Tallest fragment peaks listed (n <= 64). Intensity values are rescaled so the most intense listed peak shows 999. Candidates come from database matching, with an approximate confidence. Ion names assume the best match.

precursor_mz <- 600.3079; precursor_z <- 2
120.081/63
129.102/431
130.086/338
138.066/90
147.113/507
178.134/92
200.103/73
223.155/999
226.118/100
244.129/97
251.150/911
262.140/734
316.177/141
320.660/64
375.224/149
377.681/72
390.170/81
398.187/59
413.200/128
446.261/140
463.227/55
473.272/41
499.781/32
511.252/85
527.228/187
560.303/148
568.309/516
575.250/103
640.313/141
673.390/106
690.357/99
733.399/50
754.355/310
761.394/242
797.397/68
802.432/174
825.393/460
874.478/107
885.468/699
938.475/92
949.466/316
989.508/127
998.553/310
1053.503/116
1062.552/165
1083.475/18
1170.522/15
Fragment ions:
147.113: y1 +K
262.140: y2 +D
375.224: y3 +L
446.261: y4 +A
560.303: y5 +N
673.390: y6 +L
802.432: y7 +E
949.466: y8 +M[+15.9949]
1062.552: y9 +L
251.150: b2 +HL
398.187: b3 +M[+15.9949]
527.228: b4 +E
640.313: b5 +L
320.660: b5++
754.355: b6 +N
377.681: b6++
825.393: b7 +A
413.200: b7++
938.475: b8 +L
1053.503: b9 +D
129.102: y1-H2O
130.086: y1-NH3
244.129: y2-H2O
885.468: y8-CH4SO
998.553: y9-CH4SO
463.227: b4-CH4SO
690.357: b6-CH4SO
761.394: b7-CH4SO
874.478: b8-CH4SO
989.508: b9-CH4SO
223.155: a2
797.397: a7
568.309: parent-CH4SO++
390.170: int(LM[+15.9949]E)
Rank 1: HLM[+15.9949]ELNALDK
Confidence: 99%
Next best: -
PTMs: oxidation on M3
Chemical formula: C51H86N14O17S
Monoisotopic mass: 1198.6016 Da
Source protein: ATP-dependent DNA/RNA helicase DHX36 (DHX36, Q9H2U1)
Location: 673-682
Residues the ladder does not order: none

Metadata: The sample comes from Homo sapiens. Peptides were produced with trypsin as the protease. The peptide ions were fragmented by HCD; the mass spectrometer was Orbitrap Exploris 480.